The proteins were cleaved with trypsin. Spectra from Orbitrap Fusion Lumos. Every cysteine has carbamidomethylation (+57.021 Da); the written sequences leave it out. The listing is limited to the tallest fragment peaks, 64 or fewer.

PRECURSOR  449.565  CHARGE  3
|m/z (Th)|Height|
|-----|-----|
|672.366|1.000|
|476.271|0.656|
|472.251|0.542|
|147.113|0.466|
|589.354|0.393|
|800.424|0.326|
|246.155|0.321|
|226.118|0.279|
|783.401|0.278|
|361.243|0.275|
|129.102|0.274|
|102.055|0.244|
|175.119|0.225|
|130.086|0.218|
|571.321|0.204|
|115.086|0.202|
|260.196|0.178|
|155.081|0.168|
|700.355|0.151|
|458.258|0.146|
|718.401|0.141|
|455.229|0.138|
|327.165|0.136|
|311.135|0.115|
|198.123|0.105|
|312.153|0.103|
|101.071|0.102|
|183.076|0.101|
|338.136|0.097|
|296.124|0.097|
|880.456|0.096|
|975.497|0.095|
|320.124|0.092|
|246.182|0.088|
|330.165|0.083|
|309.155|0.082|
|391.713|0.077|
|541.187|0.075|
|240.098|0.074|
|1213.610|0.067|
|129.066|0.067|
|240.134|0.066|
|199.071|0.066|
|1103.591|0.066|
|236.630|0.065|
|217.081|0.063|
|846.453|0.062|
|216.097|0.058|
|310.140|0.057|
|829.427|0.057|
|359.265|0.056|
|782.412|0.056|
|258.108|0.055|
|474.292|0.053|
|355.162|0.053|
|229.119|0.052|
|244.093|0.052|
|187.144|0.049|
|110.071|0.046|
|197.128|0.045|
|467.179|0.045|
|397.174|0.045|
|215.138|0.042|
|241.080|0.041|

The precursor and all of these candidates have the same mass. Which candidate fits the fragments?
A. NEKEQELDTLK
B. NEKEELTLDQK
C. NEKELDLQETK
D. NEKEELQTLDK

Pick A, NEKEQELDTLK. Totals of matched b and y ions: 10 for A, 5 for B, 5 for C and 6 for D.

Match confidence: near certain, 99%
Peak assignments:
101.071  imm. Q
102.055  imm. E
129.102  y1-H2O
130.086  y1-NH3
147.113  y1
216.097  a2
244.093  b2
260.196  y2
312.153  internal LDT-H2O
330.165  internal LDT
355.162  b3-NH3
361.243  y3
458.258  y4-H2O
476.271  y4
589.354  y5
718.401  y6
829.427  y7-NH3
846.453  y7
975.497  y8
1103.591  y9